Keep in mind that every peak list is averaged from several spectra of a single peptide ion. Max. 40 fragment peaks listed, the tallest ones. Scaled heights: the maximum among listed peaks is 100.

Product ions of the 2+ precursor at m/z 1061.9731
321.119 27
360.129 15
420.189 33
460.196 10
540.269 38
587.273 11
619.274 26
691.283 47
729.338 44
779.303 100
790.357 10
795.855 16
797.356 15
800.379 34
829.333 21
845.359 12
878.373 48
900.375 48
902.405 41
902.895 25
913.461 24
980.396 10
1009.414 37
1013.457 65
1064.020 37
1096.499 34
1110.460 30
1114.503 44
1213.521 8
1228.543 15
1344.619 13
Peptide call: VNPTQC(+57.02)EALTMVC(+57.02)AQVMGN, probability 0.99
PTMs: carbamidomethylation on C6 and carbamidomethylation on C13
Calculated mass: 2121.9316 Da
Explained intensity: 62%
Bond coverage: 10 of 18
Residues whose order the peaks leave open: V1-Q5, C6-E7, A14-Q15, M17-N19
Ion assignments: y3 321.119; int(C(+57.02)AQ) 360.129; y4 420.189; b5 540.269; y6 619.274; y7 779.303; b7 829.333; y8 878.373; b8 900.375; y9 1009.414; b9 1013.457; b10-H2O 1096.499; y10 1110.460; b10 1114.503; b12 1344.619

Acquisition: Sampled organism(s): Zea mays. For these spectra the fragmentation method was CID.